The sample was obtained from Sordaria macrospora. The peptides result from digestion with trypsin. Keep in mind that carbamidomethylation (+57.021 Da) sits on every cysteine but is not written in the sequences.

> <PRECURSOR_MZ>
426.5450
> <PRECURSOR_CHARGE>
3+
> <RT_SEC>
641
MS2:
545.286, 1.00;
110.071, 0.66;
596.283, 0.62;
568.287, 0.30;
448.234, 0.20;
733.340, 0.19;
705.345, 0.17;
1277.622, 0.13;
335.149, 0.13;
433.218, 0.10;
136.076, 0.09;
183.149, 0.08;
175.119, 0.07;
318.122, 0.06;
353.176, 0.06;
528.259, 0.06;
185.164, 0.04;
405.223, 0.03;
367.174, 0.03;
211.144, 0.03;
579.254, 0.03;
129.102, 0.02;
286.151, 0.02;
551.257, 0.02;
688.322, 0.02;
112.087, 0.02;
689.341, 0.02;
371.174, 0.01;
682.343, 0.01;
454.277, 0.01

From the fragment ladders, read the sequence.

With a charge of 3+, the precursor at m/z 426.5450 amounts to 1276.613 Da as a neutral molecule.

y series (read from the C-terminus; start 19.018, water plus a proton):
y1 175.119: +156.101 = R
y2 335.149: +160.030 = C(+57.02)
y3 448.234: +113.085 = L/I
y4 545.286: +97.052 = P
y5 682.343: +137.057 = H
Delta (MH+ - last y): 595.28 = a stretch that the mass alone does not identify

The b series is read from the N-terminus and starts from a proton (1.007):
b2 286.151: +285.144 = a gap, perhaps E + R, or V + W
b3 433.218: +147.067 = F
b4 596.283: +163.065 = Y
b5 733.340: +137.057 = H

From these steps alone: (285.144 Da)FYHPLCR. Read L as L or I.

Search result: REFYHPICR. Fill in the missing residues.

RE accounts for the 285.144 gap (calc. 285.144).
Peptide mass: 1276.614 Da (calculated).

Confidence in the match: secure
Marked peaks: 175.119 -> y1 +R, 335.149 -> y2 +C, 448.234 -> y3 +I, 545.286 -> y4 +P, 682.343 -> y5 +H, 286.151 -> b2 +RE, 433.218 -> b3 +F, 596.283 -> b4 +Y, 733.340 -> b5 +H, 367.174 -> b5++, 318.122 -> y2-NH3, 528.259 -> y4-NH3, 579.254 -> b4-NH3, 405.223 -> a3, 568.287 -> a4, 705.345 -> a5, 1277.622 -> prec, 183.149 -> int. PI-CO, 211.144 -> int. PI, 371.174 -> int. PIC, 110.071 -> immonium H, 112.087 -> immonium R-NH3, 136.076 -> immonium Y